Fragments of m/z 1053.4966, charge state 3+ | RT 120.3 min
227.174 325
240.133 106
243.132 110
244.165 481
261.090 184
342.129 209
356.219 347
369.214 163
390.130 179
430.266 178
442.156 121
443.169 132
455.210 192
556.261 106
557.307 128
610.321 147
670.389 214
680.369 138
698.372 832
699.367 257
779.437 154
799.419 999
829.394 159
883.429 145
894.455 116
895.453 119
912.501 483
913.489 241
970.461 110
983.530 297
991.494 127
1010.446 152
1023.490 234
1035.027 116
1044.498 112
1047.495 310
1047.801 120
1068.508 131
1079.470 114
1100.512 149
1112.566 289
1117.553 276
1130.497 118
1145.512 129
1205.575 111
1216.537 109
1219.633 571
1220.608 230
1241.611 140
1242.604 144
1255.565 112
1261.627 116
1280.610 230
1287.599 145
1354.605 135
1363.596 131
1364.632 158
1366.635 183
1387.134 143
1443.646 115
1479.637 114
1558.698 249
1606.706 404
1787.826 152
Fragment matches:
243.132,internal-IE
244.165,y(2)+
261.090,internal-EM
342.129,internal-PED
390.130,internal-EME
442.156,internal-YYD
443.169,internal-TPED
455.210,internal-PEDL
557.307,b(6)+
670.389,b(7)+
680.369,y(6)-H2O+
698.372,y(6)+
799.419,b(8)+
895.453,b(9)-H2O+
912.501,y(8)+
913.489,b(9)+
983.530,y(9)+
1047.495,p-H2O+++
1047.801,p-NH3+++
1100.512,b(11)-NH3+
1112.566,y(10)+
1117.553,b(11)+
1241.611,y(11)+
1242.604,y(11)+ isotope
1280.610,b(12)+
1558.698,b(14)+
Rank 1: FGVGPVIENGFYYDVEMEEAITPEDLPK
How sure: 90%
Modified residues: none; Chemical formula: C145H212N30O47S; Explained intensity: 52%; Backbone bonds with an ion: 13 of 27; Source protein: Threonine--tRNA ligase (thrS, A0ABM5LZS5); Species: Bacillus atrophaeus; Observed mass: 3157.468 Da; Order taken from the database: F1-V6, G10-F11, Y13-D14, V15-M17, I21-T22, P23-L26, P27-K28

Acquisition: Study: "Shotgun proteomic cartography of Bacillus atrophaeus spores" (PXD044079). The sample is from Bacillus atrophaeus ATCC 9372. The sample: strain: ATCC 9372; material: spores; extract: SDS-PAGE single band, trypsin digest. The protease used was trypsin. Spectra were acquired on Q Exactive HF.